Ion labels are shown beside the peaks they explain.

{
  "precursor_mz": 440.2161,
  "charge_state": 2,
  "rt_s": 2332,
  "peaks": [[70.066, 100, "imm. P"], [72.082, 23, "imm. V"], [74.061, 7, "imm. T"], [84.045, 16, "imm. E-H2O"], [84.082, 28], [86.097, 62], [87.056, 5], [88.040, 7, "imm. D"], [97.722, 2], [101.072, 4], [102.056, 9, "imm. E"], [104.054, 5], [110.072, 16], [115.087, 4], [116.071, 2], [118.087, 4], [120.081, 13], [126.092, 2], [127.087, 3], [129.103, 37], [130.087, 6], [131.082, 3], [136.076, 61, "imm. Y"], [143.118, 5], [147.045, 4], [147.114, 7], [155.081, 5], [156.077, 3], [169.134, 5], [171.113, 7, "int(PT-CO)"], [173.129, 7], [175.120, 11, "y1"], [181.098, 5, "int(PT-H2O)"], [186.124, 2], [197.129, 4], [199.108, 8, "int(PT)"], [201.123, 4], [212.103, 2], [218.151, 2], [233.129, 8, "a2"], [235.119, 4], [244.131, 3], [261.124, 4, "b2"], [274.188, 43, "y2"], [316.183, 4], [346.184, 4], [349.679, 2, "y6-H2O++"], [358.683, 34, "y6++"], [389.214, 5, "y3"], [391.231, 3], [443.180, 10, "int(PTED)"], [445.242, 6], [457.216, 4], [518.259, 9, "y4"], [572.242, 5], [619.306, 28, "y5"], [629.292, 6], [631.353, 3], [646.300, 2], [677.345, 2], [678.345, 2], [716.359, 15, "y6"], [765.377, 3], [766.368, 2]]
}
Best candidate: YPTEDVR, 0.99
Formula: C38H58N10O14; Calculated monoisotopic mass: 878.4134 Da; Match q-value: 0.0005; Neutral mass: 878.418 Da; Peptide ends: one end was not made by the enzyme; Residues the ladder does not order: none

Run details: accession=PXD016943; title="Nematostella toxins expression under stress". The sample analysed here came from Nematostella vectensis. Three female polyps per tube frozen in liquid nitrogen, lysed in 8 M urea/400 mM ammonium bicarbonate, centrifuged, BCA assay; 10 µg protein analysed by LC-MS/MS on Q Exactive Plus, label-free quantification, technical triplicates. Recorded for this sample: material: whole polyps (3 females pooled); strain: North Carolina population; treatment: control (20 °C, normal conditions). Protein cleavage by trypsin. Peptide fragmentation: HCD.